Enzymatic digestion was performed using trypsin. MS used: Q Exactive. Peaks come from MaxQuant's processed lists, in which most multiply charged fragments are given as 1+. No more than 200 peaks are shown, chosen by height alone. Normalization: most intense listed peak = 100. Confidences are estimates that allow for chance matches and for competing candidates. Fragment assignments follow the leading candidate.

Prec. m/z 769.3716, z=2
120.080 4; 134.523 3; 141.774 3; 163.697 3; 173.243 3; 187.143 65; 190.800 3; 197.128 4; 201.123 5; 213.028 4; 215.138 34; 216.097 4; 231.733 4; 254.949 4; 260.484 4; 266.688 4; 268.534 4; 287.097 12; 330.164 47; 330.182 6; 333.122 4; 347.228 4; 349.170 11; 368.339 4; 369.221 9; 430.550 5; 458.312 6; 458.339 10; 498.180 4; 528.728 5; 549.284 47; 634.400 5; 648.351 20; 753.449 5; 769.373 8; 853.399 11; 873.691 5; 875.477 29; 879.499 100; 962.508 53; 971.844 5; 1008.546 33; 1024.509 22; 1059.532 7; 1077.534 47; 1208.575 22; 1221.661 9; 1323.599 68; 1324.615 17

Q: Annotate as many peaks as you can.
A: 349.170 = y(3), 549.284 = y(5), 648.351 = y(6), 875.477 = y(9), 962.508 = y(10), 1077.534 = y(11), 1208.575 = y(12), 1323.599 = y(13), 215.138 = b(2), 330.164 = b(3), 1059.532 = y(11)-H2O, 197.128 = b(2)-H2O, 187.143 = a(2), 769.373 = prec^2+, 201.123 = internal SL

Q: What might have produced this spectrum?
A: TLDMDSGGIVSLSDK (prob. 0.99)

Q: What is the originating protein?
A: Nuclear-pore anchor (NUA, A4GSN8), residues 927 to 941; the same sequence is also encoded elsewhere (other genes: 2).

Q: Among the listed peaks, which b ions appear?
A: b2 and b3.

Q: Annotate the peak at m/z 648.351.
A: The signal at m/z 648.351 corresponds to y(6), namely the last 6 residues (VSLSDK), charge 1+.